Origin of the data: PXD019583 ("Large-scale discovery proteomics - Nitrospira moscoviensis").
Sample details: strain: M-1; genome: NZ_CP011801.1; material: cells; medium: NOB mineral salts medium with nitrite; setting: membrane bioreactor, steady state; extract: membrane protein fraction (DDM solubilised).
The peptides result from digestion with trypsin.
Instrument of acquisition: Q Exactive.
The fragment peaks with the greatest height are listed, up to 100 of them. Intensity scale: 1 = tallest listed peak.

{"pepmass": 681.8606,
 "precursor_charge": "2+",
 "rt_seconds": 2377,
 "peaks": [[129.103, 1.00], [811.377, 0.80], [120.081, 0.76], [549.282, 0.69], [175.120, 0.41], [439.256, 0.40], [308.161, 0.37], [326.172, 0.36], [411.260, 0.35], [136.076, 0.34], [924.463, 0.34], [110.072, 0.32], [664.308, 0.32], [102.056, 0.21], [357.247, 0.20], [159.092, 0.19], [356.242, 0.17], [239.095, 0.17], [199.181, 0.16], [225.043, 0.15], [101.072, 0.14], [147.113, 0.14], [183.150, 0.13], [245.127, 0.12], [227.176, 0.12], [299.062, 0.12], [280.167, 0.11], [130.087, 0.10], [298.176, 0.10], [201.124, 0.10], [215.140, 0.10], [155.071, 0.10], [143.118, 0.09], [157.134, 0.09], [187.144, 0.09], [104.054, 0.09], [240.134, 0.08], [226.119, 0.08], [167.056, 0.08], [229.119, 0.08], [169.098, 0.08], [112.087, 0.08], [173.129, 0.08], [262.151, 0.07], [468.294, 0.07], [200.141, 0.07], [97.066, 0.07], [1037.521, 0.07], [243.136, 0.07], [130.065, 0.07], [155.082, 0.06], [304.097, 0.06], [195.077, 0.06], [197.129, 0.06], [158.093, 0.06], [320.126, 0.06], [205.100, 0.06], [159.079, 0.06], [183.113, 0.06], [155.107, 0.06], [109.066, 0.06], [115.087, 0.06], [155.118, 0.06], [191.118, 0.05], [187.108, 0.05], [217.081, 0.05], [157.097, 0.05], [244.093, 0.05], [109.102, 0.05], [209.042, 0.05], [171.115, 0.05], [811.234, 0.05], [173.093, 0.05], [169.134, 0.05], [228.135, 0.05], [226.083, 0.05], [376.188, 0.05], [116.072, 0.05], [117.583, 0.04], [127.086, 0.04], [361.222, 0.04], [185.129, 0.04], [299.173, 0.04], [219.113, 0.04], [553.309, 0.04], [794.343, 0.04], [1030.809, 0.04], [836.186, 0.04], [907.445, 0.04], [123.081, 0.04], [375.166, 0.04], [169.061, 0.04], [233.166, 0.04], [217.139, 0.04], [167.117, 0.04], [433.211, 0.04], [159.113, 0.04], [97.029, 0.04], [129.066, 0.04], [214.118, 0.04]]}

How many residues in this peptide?
Its length is 12 residues.

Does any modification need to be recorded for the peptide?
Yes, it has cyclisation to pyroglutamate on the N-terminus.

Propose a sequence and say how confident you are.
{"[-17.0265]-QTILLFDGMVSR": 0.99}

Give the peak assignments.
175.12: y1 | 262.15: y2 | 361.22: y3 | 549.28: y5 | 664.31: y6 | 811.38: y7 | 924.46: y8 | 326.17: b3 | 439.26: b4 | 158.09: y1-NH3 | 245.13: y2-NH3 | 195.08: b2-H2O | 308.16: b3-H2O | 298.18: a3 | 411.26: a4 | 304.10: int(DGM) | 320.13: int(FDG) | 376.19: int(LFD) | 433.21: int(LFDG) | 101.07: Imm-Q | 104.05: Imm-M | 112.09: Imm-R-NH3 | 120.08: Imm-F

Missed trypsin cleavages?
No.

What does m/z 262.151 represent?
The peak at m/z 262.151 belongs to y2, i.e. the last 2 residues (SR), charge 1+.

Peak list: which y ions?
y1, y2, y3, y5, y6, y7 and y8.